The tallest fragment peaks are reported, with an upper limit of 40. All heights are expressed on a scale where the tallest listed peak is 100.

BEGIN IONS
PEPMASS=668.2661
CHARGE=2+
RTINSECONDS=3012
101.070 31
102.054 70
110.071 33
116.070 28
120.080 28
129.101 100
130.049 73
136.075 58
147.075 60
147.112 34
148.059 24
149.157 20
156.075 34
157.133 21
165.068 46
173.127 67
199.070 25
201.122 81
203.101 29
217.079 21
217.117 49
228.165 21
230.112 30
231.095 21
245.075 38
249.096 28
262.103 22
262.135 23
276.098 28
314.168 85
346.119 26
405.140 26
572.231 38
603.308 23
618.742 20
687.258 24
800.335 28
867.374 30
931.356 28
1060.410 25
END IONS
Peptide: M(+15.99)QEMLDYM(+15.99)DK [0.99]
Molecular formula: C54H86N12O21S3
Calculated monoisotopic mass: 1334.5193 Da
Precursor mass error: -1.2 ppm
Protein match: Aspartyl/glutamyl-tRNA(Asn/Gln) amidotransferase subunit C (gatC, A0ABX6J8X1)
Protein's organism: Blautia producta
Observed mass: 1334.518 Da
Order taken from the database: M1-Q2, Y7-M8
Peak assignments: 129.101 is y1-18 | 102.054 is imm E | 136.075 is imm Y | 572.231 is y4 | 147.112 is y1 | 101.070 is imm Q | 800.335 is y6 | 276.098 is b2 | 405.140 is b3 | 1060.410 is y8 | 687.258 is y5 | 262.135 is y2

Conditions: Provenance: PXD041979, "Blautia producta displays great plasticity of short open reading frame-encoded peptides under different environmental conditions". The sample was prepared from Blautia producta ATCC 27340 = DSM 2950. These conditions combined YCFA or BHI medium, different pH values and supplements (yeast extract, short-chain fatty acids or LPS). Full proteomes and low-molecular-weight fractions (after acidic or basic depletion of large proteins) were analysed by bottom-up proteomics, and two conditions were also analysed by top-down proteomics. Cells were lysed by freeze-thaw in guanidine buffer. Large proteins were depleted by ACN precipitation with NaCl/TFA (acidic) or TEAB (basic). Samples were trypsin-digested for bottom-up C18 nanoLC-MS/MS (Q Exactive Plus, DDA HCD) or run intact by top-down C4 LC-FAIMS-MS/MS (Orbitrap Fusion Lumos). Experimental condition: strain: DSM 2950; genome: CP039126; material: cells; time: exponential phase; medium: YCFA; extract: low-molecular-weight fraction, basic depletion (ACN/TEAB). Cleaved with trypsin. Acquired with HCD fragmentation.